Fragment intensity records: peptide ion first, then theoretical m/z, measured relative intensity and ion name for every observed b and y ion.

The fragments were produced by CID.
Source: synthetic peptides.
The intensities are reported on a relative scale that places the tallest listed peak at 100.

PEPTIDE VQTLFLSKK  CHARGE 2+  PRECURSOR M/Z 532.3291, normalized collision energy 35
<pre>
{836.524, 100} <y7>
{735.476, 21} <y6>
{622.392, 21} <y5>
{228.134, 20} <b2>
{482.795, 16} <y8(2+)>
{475.324, 10} <y4>
{329.182, 7} <b3>
{362.240, 7} <y3>
{418.766, 4} <y7(2+)>
{917.545, 3} <b8>
{964.583, 3} <y8>
{589.334, 2} <b5>
{702.419, 2} <b6>
{275.208, 1} <y2>
{442.266, 1} <b4>
{789.451, 1} <b7>
{459.276, 1} <b8(2+)>
{368.242, 1} <y6(2+)>
{238.166, 1} <y4(2+)>
</pre>

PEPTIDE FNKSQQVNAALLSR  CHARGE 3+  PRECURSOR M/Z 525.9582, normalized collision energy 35
<pre>
{744.436, 100} <y7>
{559.356, 85} <y5>
{488.319, 84} <y4>
{375.235, 74} <y3>
{657.862, 63} <b12(2+)>
{657.878, 63} <y12(2+)>
{630.393, 46} <y6>
{262.119, 36} <b2>
{262.151, 36} <y2>
{601.320, 35} <b11(2+)>
{509.259, 34} <b9(2+)>
{473.741, 30} <b8(2+)>
{416.719, 30} <b7(2+)>
{733.363, 21} <b6>
{832.431, 17} <b7>
{486.285, 17} <y9(2+)>
{390.214, 16} <b3>
{422.256, 15} <y8(2+)>
{544.778, 14} <b10(2+)>
{714.900, 14} <y13(2+)>
{367.185, 14} <b6(2+)>
{593.831, 13} <y11(2+)>
{843.505, 9} <y8>
{477.246, 9} <b4>
{605.304, 9} <b5>
{701.378, 4} <b13(2+)>
{175.119, 4} <y1>
{550.315, 4} <y10(2+)>
{244.663, 3} <y4(2+)>
{280.182, 2} <y5(2+)>
{1088.548, 2} <b10>
{971.563, 2} <y9>
{946.474, 1} <b8>
{1017.511, 1} <b9>
{303.156, 1} <b5(2+)>
{239.126, 1} <b4(2+)>
{315.700, 1} <y6(2+)>
{188.121, 1} <y3(2+)>
{1201.632, 1} <b11>
{1186.654, 1} <y11>
{195.610, 1} <b3(2+)>
{1099.622, 1} <y10>
</pre>

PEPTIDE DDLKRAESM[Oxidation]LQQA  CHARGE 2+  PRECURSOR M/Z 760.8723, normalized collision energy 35
<pre>
{716.348, 100} <b12(2+)>
{645.845, 59} <y11(2+)>
{828.421, 53} <b7>
{703.359, 52} <y12(2+)>
{1303.631, 38} <b11>
{652.319, 31} <b11(2+)>
{1175.573, 30} <b10>
{699.378, 25} <b6>
{693.324, 21} <y6>
{1062.488, 21} <b9>
{628.341, 20} <b5>
{1049.504, 14} <y9>
{589.303, 12} <y10(2+)>
{1177.599, 10} <y10>
{459.256, 9} <y4>
{915.453, 9} <b8>
{588.290, 9} <b10(2+)>
{346.172, 8} <y3>
{606.292, 7} <y5>
{893.403, 5} <y8>
{525.256, 5} <y9(2+)>
{414.714, 4} <b7(2+)>
{472.240, 3} <b4>
{218.114, 3} <y2>
{344.145, 3} <b3>
{531.748, 2} <b9(2+)>
{458.230, 2} <b8(2+)>
{822.366, 2} <y7>
{231.061, 1} <b2>
{350.193, 1} <b6(2+)>
{1290.683, 1} <y11>
</pre>

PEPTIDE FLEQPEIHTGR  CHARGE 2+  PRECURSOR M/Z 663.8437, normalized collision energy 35
<pre>
{809.426, 100} <y7>
{937.485, 16} <y8>
{470.247, 15} <y4>
{518.261, 13} <b4>
{1066.528, 13} <y9>
{533.767, 12} <y9(2+)>
{261.160, 12} <b2>
{390.202, 9} <b3>
{583.331, 7} <y5>
{405.217, 7} <y7(2+)>
{857.440, 6} <b7>
{994.499, 6} <b8>
{590.309, 6} <y10(2+)>
{333.188, 5} <y3>
{1095.547, 3} <b9>
{744.356, 3} <b6>
{712.374, 3} <y6>
{469.246, 2} <y8(2+)>
{232.140, 1} <y2>
{1152.568, 1} <b10>
{615.314, 1} <b5>
{292.169, 1} <y5(2+)>
{1179.612, 1} <y10>
{548.277, 1} <b9(2+)>
{497.753, 1} <b8(2+)>
</pre>

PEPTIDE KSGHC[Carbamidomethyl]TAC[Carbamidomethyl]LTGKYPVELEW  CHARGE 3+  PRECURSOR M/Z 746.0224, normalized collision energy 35
<pre>
{1016.485, 100} <b18(2+)>
{951.964, 38} <b17(2+)>
{895.422, 18} <b16(2+)>
{830.900, 9} <b15(2+)>
{732.840, 7} <b13(2+)>
{558.750, 6} <b10(2+)>
{508.226, 3} <b9(2+)>
{651.308, 3} <b12(2+)>
{772.388, 3} <y6>
{334.140, 2} <y2>
{1120.567, 2} <y9>
{935.451, 2} <y7>
{451.684, 2} <b8(2+)>
{587.261, 2} <b11(2+)>
{576.266, 2} <y4>
{1054.482, 1} <y18(2+)>
{1015.445, 1} <b9>
{1221.615, 1} <y10>
{447.224, 1} <y3>
{667.853, 1} <y11(2+)>
{611.311, 1} <y10(2+)>
{675.335, 1} <y5>
{1010.966, 1} <y17(2+)>
{1173.514, 1} <b11>
{902.361, 1} <b8>
{781.366, 1} <b14(2+)>
{1116.492, 1} <b10>
{783.387, 1} <y13(2+)>
{570.245, 1} <b5>
{1063.546, 1} <y8>
{1334.699, 1} <y11>
{982.456, 1} <y16(2+)>
{410.215, 1} <b4>
{833.911, 1} <y14(2+)>
{336.150, 1} <b6(2+)>
{532.277, 1} <y8(2+)>
{273.156, 1} <b3>
{1494.730, 1} <y12>
{216.134, 1} <b2>
{1826.845, 1} <y15>
{1301.609, 1} <b12>
</pre>

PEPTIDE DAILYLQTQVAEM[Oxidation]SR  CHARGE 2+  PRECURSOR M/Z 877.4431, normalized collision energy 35
<pre>
{609.266, 100} <y5>
{538.229, 74} <y4>
{1145.620, 71} <b10>
{937.441, 69} <y8>
{1178.583, 63} <y10>
{708.334, 61} <y6>
{1065.499, 61} <y9>
{1216.657, 54} <b11>
{836.393, 48} <y7>
{689.387, 43} <b6>
{576.303, 38} <b5>
{1341.647, 36} <y11>
{727.869, 26} <y12(2+)>
{409.186, 25} <y3>
{918.493, 24} <b8>
{1046.552, 24} <b9>
{817.445, 19} <b7>
{1345.700, 18} <b12>
{1492.735, 18} <b13>
{413.239, 16} <b4>
{300.155, 12} <b3>
{1579.767, 8} <b14>
{671.327, 8} <y11(2+)>
{784.411, 7} <y13(2+)>
{262.151, 7} <y2>
{1454.731, 6} <y12>
{589.795, 2} <y10(2+)>
{533.253, 1} <y9(2+)>
{1567.815, 1} <y13>
{469.224, 1} <y8(2+)>
</pre>

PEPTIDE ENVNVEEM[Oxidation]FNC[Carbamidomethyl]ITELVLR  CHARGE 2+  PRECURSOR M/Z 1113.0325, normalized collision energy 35
<pre>
{1669.792, 100} <y13>
{1540.750, 71} <y12>
{730.446, 69} <y6>
{1264.672, 62} <y10>
{1411.707, 62} <y11>
{1003.560, 50} <y8>
{500.355, 32} <y4>
{843.530, 27} <y7>
{629.398, 25} <y5>
{941.956, 24} <y15(2+)>
{387.271, 22} <y3>
{556.273, 21} <b5>
{991.490, 20} <y16(2+)>
{1117.603, 15} <y9>
{1495.619, 15} <b12>
{1937.862, 15} <b16>
{1768.861, 14} <y14>
{1838.794, 11} <b15>
{961.393, 11} <b8>
{1222.505, 10} <b10>
{1725.709, 10} <b14>
{685.315, 10} <b6>
{1596.667, 7} <b13>
{814.358, 7} <b7>
{1382.535, 7} <b11>
{1882.904, 6} <y15>
{1048.511, 6} <y17(2+)>
{884.934, 4} <y14(2+)>
{835.400, 4} <y13(2+)>
{457.204, 4} <b4>
{343.161, 4} <b3>
{770.879, 2} <y12(2+)>
{706.357, 1} <y11(2+)>
{1981.972, 1} <y16>
{559.305, 1} <y9(2+)>
</pre>

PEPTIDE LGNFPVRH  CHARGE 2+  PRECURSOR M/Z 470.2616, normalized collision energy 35
<pre>
{508.299, 100} <y4>
{413.720, 23} <y7(2+)>
{784.446, 23} <b7>
{432.224, 19} <b4>
{385.209, 19} <y6(2+)>
{655.367, 18} <y5>
{285.156, 18} <b3>
{156.077, 9} <y1>
{312.178, 8} <y2>
{411.246, 5} <y3>
{769.410, 3} <y6>
{826.432, 3} <y7>
{328.187, 3} <y5(2+)>
{171.113, 2} <b2>
{628.345, 2} <b6>
{254.653, 1} <y4(2+)>
{529.277, 1} <b5>
</pre>

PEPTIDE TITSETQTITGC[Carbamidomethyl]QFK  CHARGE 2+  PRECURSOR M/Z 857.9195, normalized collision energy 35
<pre>
{740.340, 100} <y6>
{639.292, 57} <y5>
{750.854, 45} <y13(2+)>
{954.471, 33} <y8>
{1183.578, 26} <y10>
{1082.530, 16} <y9>
{975.499, 14} <b9>
{582.270, 13} <y4>
{761.368, 12} <b7>
{1076.547, 11} <b10>
{1399.652, 7} <y12>
{1568.726, 6} <b14>
{422.240, 5} <y3>
{1500.700, 5} <y13>
{1312.620, 5} <y11>
{1421.658, 5} <b13>
{1293.599, 4} <b12>
{633.309, 4} <b6>
{294.181, 3} <y2>
{700.330, 3} <y12(2+)>
{532.261, 3} <b5>
{1133.568, 2} <b11>
{316.187, 2} <b3>
{656.814, 2} <y11(2+)>
{862.415, 2} <b8>
{853.424, 1} <y7>
{403.219, 1} <b4>
{427.215, 1} <y7(2+)>
{592.292, 1} <y10(2+)>
{807.396, 1} <y14(2+)>
</pre>

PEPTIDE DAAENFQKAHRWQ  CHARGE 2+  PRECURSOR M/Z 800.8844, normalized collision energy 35
<pre>
{743.371, 100} <y12(2+)>
{697.353, 86} <y5>
{626.316, 77} <y4>
{727.850, 62} <b12(2+)>
{489.257, 44} <y3>
{607.812, 42} <y9(2+)>
{825.448, 41} <y6>
{634.810, 37} <b11(2+)>
{707.852, 31} <y11(2+)>
{975.453, 30} <b9>
{1112.512, 29} <b10>
{953.506, 28} <y7>
{672.334, 21} <y10(2+)>
{1100.575, 19} <y8>
{1268.613, 13} <b11>
{648.262, 13} <b6>
{1214.618, 11} <y9>
{776.321, 7} <b7>
{550.791, 7} <y8(2+)>
{904.416, 6} <b8>
{333.156, 5} <y2>
{501.194, 5} <b5>
{387.151, 4} <b4>
{556.760, 4} <b10(2+)>
{258.108, 4} <b3>
{488.230, 2} <b9(2+)>
{1343.660, 2} <y10>
{413.228, 2} <y6(2+)>
{1454.692, 2} <b12>
{477.257, 1} <y7(2+)>
{1414.698, 1} <y11>
</pre>

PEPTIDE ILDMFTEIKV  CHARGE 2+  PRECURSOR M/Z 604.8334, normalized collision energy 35
<pre>
{982.491, 100} <y8>
{963.486, 90} <b8>
{488.308, 51} <y4>
{546.294, 48} <b9(2+)>
{246.181, 30} <y2>
{736.424, 24} <y6>
{227.175, 21} <b2>
{589.356, 18} <y5>
{342.202, 17} <b3>
{850.401, 17} <b7>
{473.243, 16} <b4>
{620.311, 14} <b5>
{867.464, 12} <y7>
{721.359, 11} <b6>
{1091.581, 10} <b9>
{359.265, 9} <y3>
{1095.575, 7} <y9>
{548.291, 3} <y9(2+)>
{295.181, 1} <y5(2+)>
</pre>

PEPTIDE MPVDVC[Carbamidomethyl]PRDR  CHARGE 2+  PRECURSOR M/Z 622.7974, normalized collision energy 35
<pre>
{401.703, 100} <y6(2+)>
{1070.476, 72} <b9>
{459.217, 34} <y7(2+)>
{557.277, 32} <y9(2+)>
{443.196, 30} <b4>
{802.399, 22} <y6>
{508.751, 17} <y8(2+)>
{328.169, 10} <b3>
{543.300, 10} <y4>
{917.426, 9} <y7>
{542.264, 8} <b5>
{703.330, 8} <y5>
{535.742, 5} <b9(2+)>
{955.449, 5} <b8>
{352.169, 5} <y5(2+)>
{702.295, 5} <b6>
{290.146, 4} <y2>
{175.119, 4} <y1>
{1016.494, 4} <y8>
{229.101, 3} <b2>
{446.247, 1} <y3>
{799.348, 1} <b7>
{1113.547, 1} <y9>
{478.228, 1} <b8(2+)>
</pre>

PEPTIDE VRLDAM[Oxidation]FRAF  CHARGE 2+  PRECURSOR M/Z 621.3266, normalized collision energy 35
<pre>
{484.288, 100} <b4>
{758.365, 62} <y6>
{503.269, 27} <b8(2+)>
{986.476, 18} <y8>
{538.787, 12} <b9(2+)>
{702.360, 9} <b6>
{555.325, 7} <b5>
{873.392, 7} <y7>
{256.177, 6} <b2>
{540.293, 6} <y4>
{571.792, 6} <y9(2+)>
{849.429, 5} <b7>
{687.328, 3} <y5>
{393.224, 3} <y3>
{369.261, 3} <b3>
{237.123, 3} <y2>
{1076.567, 3} <b9>
{351.684, 2} <b6(2+)>
{493.742, 2} <y8(2+)>
{425.218, 1} <b7(2+)>
{379.686, 1} <y6(2+)>
{344.168, 1} <y5(2+)>
{437.200, 1} <y7(2+)>
{278.166, 1} <b5(2+)>
{1005.530, 1} <b8>
</pre>